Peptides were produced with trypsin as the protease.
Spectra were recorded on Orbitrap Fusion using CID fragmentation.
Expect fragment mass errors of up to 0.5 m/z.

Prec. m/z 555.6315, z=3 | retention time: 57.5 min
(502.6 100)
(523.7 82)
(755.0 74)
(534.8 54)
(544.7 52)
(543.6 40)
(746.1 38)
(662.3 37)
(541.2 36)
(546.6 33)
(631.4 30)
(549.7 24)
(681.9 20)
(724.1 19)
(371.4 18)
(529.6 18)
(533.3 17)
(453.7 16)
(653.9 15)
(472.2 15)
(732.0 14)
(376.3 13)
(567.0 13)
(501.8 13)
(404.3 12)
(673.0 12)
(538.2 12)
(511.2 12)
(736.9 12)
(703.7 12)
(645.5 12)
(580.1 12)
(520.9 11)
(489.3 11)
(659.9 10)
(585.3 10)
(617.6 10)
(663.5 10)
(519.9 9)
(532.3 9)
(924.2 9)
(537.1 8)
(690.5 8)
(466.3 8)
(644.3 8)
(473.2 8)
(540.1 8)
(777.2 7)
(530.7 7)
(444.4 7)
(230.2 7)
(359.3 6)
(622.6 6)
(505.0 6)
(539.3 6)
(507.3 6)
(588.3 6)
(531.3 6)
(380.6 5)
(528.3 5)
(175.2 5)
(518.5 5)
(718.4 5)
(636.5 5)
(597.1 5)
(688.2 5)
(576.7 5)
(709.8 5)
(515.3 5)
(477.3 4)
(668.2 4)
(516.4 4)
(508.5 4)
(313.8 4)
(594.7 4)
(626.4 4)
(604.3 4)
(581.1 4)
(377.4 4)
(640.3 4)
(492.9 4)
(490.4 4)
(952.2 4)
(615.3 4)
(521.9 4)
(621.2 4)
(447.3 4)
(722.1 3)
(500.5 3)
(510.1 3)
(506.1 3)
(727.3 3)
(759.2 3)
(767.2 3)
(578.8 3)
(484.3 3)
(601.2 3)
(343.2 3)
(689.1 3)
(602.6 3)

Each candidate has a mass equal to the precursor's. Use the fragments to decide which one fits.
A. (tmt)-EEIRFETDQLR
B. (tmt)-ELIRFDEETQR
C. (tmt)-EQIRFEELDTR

(tmt)-ELIRFDEETQR, option B. The counts of b and y ions that match are 8 for A, 19 for B and 7 for C.

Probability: 0.99
Explained peaks: y1 = 175.2, b1 = 359.3, b4++ = 371.4, y3 = 404.3, b2 = 472.2, b6++ = 502.6, y4-H2O = 515.3, y4 = 533.3, y8++ = 541.2, prec-H2O+++ = 549.7, b7++ = 567.0, b3 = 585.3, b8++ = 631.4, y10++ = 653.9, y5 = 662.3, y5 isotope = 663.5, b9-H2O++ = 673.0, b9++ = 681.9, b10-H2O++ = 736.9, b10++ = 746.1, y6 = 777.2